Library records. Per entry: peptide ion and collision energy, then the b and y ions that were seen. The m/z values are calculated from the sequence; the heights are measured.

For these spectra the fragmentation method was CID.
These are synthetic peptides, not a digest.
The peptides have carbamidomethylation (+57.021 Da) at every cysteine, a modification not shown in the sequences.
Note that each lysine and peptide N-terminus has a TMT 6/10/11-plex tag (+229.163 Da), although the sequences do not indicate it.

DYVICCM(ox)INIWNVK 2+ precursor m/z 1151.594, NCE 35
345.197; 20 [b1+]
376.276; 40 [y1+]
475.344; 20 [y2+]
508.260; 40 [b2+]
589.387; 47 [y3+]
607.329; 73 [b3+]
720.413; 73 [b4+]
775.466; 100 [y4+]
880.444; 33 [b5+]
888.550; 27 [y5+]
1002.593; 67 [y6+]
1040.474; 27 [b6+]
1115.677; 27 [y7+]
1187.510; 20 [b7+]
1262.713; 7 [y8+]
1300.594; 27 [b8+]
1414.637; 20 [b9+]
1422.744; 13 [y9+]
1527.721; 40 [b10+]
1582.774; 33 [y10+]
1695.858; 27 [y11+]
1713.800; 13 [b11+]
1827.843; 7 [b12+]
1926.911; 20 [b13+]
1957.990; 7 [y13+]

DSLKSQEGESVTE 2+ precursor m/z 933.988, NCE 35
345.197; 15 [b1+]
432.229; 4 [b2+]
545.313; 7 [b3+]
559.335; 8 [b6++]
621.273; 1 [y6+]
623.856; 39 [b7++]
652.367; 14 [b8++]
661.836; 3 [y10++]
716.888; 85 [b9++]
718.378; 1 [y11++]
750.315; 3 [y7+]
760.404; 100 [b10++]
761.894; 11 [y12++]
809.938; 86 [b11++]
860.462; 44 [b12++]
902.571; 16 [b4+]
965.406; 2 [y9+]
989.603; 3 [b5+]
1117.662; 7 [b6+]
1246.704; 11 [b7+]
1303.726; 2 [b8+]
1322.664; 3 [y10+]
1432.768; 5 [b9+]
1435.748; 2 [y11+]
1519.800; 1 [b10+]
1522.780; 17 [y12+]

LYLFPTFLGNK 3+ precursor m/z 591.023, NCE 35
330.716; 2 [y4++]
343.254; 3 [b1+]
376.276; 25 [y1+]
404.250; 2 [y5++]
490.319; 24 [y2+]
503.300; 39 [y7++]
506.318; 15 [b2+]
547.340; 100 [y3+]
576.834; 17 [y8++]
619.402; 13 [b3+]
633.376; 3 [y9++]
660.424; 26 [y4+]
714.908; 6 [y10++]
766.470; 50 [b4+]
807.493; 13 [y5+]
908.540; 2 [y6+]
1005.593; 12 [y7+]

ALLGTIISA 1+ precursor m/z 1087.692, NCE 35
414.291; 16 [b2+]
527.375; 24 [b3+]
584.397; 17 [b4+]
685.445; 60 [b5+]
787.492; 2 [y8+]
798.529; 95 [b6+]
911.613; 100 [b7+]
998.645; 61 [b8+]

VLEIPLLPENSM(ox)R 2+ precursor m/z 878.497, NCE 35
329.239; 14 [b1+]
442.323; 14 [b2+]
523.229; 7 [y4+]
571.365; 79 [b3+]
684.449; 100 [b4+]
749.325; 21 [y6+]
862.409; 7 [y7+]
894.586; 14 [b6+]
1007.670; 36 [b7+]
1072.546; 93 [y9+]
1185.630; 21 [y10+]
1233.766; 7 [b9+]
1314.672; 14 [y11+]
1427.756; 21 [y12+]